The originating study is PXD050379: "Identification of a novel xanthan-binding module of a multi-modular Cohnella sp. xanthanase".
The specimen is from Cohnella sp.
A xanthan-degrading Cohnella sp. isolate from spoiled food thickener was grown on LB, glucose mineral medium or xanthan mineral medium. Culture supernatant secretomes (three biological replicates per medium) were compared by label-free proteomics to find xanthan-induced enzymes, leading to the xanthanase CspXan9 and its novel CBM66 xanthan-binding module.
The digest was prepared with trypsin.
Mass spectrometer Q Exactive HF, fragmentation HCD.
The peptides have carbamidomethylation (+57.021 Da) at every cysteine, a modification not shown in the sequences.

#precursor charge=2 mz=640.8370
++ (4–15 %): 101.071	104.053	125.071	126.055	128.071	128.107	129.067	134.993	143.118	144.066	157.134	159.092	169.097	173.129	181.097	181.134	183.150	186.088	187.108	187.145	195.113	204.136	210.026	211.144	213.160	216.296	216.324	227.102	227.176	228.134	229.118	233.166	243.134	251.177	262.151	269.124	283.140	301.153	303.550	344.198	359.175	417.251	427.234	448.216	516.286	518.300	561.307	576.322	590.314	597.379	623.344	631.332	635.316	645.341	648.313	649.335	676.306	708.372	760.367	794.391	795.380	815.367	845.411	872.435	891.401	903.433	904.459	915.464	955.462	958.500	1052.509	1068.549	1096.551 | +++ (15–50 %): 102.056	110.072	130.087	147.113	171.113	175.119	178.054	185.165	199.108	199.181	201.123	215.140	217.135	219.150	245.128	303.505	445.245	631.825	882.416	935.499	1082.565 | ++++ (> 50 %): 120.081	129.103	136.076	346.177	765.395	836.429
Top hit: TPFVAGFIGESR
Certainty: 99%
Other possibilities: none
Modified residues: none
Monoisotopic mass: 1279.6561 Da
Precursor error: +2.6 ppm
Explained intensity: 42%
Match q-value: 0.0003
Neutral mass: 1279.659 Da
Order not shown by the fragments: G9-E10
Ion assignments: y8 (836.429), imm(F) (120.081), b3 (346.177), y7 (765.395), y1 (175.119), y9 (935.499), imm(E) (102.056), a2 (171.113), y10 (1082.565), y2-NH3 (245.128), b2 (199.108), p-H2O^2 (631.825), b4 (445.245), y2 (262.151), a4 (417.251), internal-PFV (344.198), y11^2 (590.314), y6 (708.372), internal-VAG (228.134), b5 (516.286), y5 (561.307), y4 (448.216), b2-H2O (181.097), b4-H2O (427.234)